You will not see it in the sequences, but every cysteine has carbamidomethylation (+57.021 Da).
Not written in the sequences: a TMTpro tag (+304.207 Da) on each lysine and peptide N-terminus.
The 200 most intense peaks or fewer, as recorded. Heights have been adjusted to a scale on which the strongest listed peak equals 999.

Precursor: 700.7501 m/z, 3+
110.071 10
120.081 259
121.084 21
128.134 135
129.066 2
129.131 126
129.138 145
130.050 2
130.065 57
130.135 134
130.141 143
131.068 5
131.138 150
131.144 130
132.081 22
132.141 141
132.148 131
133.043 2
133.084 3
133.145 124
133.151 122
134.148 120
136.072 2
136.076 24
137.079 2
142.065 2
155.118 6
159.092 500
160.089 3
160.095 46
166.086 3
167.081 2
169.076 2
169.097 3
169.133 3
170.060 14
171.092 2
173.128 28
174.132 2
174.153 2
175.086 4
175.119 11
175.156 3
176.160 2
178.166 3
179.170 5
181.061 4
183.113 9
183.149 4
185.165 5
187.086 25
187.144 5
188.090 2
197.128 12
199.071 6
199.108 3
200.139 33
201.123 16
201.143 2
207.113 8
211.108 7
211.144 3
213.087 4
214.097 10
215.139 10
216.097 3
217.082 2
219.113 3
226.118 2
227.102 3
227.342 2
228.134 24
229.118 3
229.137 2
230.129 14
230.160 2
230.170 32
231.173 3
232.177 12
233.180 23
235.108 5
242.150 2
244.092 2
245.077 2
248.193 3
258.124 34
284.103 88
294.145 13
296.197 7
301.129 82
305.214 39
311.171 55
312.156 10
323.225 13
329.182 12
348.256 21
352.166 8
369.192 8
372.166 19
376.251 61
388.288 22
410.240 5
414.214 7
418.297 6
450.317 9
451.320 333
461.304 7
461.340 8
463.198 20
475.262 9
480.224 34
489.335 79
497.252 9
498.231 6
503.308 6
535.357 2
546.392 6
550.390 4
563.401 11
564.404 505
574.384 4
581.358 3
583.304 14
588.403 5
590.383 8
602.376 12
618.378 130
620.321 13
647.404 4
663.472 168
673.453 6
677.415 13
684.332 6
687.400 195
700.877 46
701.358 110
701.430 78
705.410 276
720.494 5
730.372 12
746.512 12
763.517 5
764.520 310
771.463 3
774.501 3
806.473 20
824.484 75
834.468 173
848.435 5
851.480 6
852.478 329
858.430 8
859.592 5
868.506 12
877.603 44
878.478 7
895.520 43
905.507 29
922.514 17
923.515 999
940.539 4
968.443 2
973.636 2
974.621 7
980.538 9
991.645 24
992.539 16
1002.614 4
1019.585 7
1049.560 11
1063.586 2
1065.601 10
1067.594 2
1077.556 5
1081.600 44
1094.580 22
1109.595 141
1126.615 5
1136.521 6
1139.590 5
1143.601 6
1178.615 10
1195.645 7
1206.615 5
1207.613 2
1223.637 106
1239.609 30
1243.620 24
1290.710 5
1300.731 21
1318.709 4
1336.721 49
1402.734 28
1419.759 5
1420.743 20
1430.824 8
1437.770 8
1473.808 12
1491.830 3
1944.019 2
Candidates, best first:
#1 AIESFAWNITVLK 0.99
Mods: only the fixed ones; Molecular formula: C87[13C]14H160N18[15N]4O25; Calculated mass: 2099.2276 Da; Matched intensity: 84%; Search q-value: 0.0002; Protein match: Inactive phospholipase C-like protein 1 (Plcl1, Q62688); Precursor neutral mass: 2099.228 Da
Annotated peaks:
y1 451.320
y2 564.404
y3 663.472
y4 764.520
y5 877.603
y6 991.645
b1 376.251
b2 489.335
b3 618.378
b4 705.410
b5 852.478
b6 923.515
b7 1109.595
b8 1223.637
b9 1336.721
b10 1437.770
y2-18 546.392
y4-18 746.512
y5-18 859.592
y6-18 973.636
y6-17 974.621
b4-18 687.400
b5-18 834.468
b6-18 905.507
b8-17 1206.615
b9-18 1318.709
b10-18 1419.759
b10-17 1420.743
a1 348.256
a2 461.340
a3 590.383
a4 677.415
a5 824.484
a6 895.520
a7 1081.600
a8 1195.645
internal-TV-28 173.128
internal-TV-18 183.113
internal-IT-28 187.144
internal-IT-18 197.128
internal-ES-18 199.071
internal-NI-28 200.139
internal-TV 201.123
internal-SF-28 207.113
internal-IT 215.139
internal-ES 217.082
internal-FA 219.113
internal-NI 228.134
internal-AW-28 230.129
internal-SF 235.108
internal-AW 258.124
internal-WN 301.129
internal-NIT-18 311.171
internal-NIT 329.182
internal-AWN 372.166
internal-WNI 414.214
imm F 120.081
imm W 159.092
tag ion 305.214
reporter ion 128.134
reporter ion 129.131
reporter ion 129.138
reporter ion 130.135
reporter ion 130.141
reporter ion 131.138
reporter ion 131.144
reporter ion 132.141
reporter ion 132.148
reporter ion 133.145
reporter ion 133.151
reporter ion 134.148
imm F iso1 121.084
imm W iso1 160.095
internal-TV-28 iso1 174.132
internal-NI-28 iso1 201.143
internal-NI iso1 229.137
b8-17 iso1 1207.613

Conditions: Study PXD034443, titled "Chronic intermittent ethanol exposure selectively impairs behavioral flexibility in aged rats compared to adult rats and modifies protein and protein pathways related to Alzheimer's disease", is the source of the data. The sample derives from Rattus norvegicus. Recorded for this sample: material: hippocampus; time: aged (70 weeks old at start); tmt mix: ethanol gavage and water gavage rats; fraction: 20. Digest: trypsin. Spectra from Q Exactive HF.